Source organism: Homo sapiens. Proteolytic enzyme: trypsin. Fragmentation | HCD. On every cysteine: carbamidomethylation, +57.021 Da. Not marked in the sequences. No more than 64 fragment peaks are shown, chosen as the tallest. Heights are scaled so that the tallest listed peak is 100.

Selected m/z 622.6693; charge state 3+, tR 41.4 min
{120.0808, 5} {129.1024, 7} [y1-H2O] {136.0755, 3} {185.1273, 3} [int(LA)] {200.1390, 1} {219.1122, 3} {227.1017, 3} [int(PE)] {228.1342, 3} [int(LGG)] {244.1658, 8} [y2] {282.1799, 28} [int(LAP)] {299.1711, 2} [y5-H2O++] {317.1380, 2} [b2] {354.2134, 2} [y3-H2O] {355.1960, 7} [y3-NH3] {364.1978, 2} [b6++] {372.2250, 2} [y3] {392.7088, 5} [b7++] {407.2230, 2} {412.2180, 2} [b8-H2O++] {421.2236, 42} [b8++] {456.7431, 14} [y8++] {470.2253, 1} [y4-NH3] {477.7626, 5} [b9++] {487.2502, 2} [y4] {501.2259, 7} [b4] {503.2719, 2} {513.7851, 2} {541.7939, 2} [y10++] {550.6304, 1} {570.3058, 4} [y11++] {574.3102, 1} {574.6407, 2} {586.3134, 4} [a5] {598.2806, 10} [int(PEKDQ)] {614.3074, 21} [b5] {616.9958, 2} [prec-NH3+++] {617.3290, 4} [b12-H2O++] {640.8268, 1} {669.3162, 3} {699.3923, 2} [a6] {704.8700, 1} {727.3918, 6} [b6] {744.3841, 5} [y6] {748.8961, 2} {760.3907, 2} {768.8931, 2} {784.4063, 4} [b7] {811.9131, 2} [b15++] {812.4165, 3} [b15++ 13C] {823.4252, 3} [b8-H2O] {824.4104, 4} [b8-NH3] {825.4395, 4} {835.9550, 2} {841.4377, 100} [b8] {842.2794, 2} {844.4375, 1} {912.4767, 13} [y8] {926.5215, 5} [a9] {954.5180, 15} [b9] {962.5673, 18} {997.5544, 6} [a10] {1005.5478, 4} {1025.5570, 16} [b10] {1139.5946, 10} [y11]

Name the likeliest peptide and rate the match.
RCPSILGGLAPEKDQPK 99%